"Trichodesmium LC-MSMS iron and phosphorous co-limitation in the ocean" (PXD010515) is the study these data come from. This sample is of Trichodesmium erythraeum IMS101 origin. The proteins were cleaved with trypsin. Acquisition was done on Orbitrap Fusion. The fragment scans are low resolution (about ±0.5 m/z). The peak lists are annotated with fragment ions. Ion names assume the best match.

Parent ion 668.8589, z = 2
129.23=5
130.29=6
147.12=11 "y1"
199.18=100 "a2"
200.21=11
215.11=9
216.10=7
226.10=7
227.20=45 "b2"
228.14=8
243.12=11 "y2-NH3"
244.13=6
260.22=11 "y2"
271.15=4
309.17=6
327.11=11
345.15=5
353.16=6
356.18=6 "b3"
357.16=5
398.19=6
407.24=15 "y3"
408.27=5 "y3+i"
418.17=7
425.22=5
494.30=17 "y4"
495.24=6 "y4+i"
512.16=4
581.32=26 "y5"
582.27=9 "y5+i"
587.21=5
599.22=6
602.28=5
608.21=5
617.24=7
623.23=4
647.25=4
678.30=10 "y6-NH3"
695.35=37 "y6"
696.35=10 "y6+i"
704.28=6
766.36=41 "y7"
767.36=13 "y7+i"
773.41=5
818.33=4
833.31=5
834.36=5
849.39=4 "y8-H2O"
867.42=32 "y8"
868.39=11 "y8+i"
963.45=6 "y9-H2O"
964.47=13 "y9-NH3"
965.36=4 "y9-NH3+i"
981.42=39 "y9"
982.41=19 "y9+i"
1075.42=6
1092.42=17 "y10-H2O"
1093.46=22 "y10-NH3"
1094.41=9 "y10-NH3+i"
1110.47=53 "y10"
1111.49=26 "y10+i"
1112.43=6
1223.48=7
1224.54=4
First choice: LLENTANSSFLK
Reliability: secure
Alternative assignments: n/a
PTMs: none
Monoisotopic mass: 1335.7034 Da
Precursor mass error: -0.1 ppm
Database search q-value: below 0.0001
From protein: L-glutamate gamma-semialdehyde dehydrogenase (Tery_3446, Q10YY5)
Position in protein: 430-441
Organism: Trichodesmium erythraeum
Stretches of unproven order: none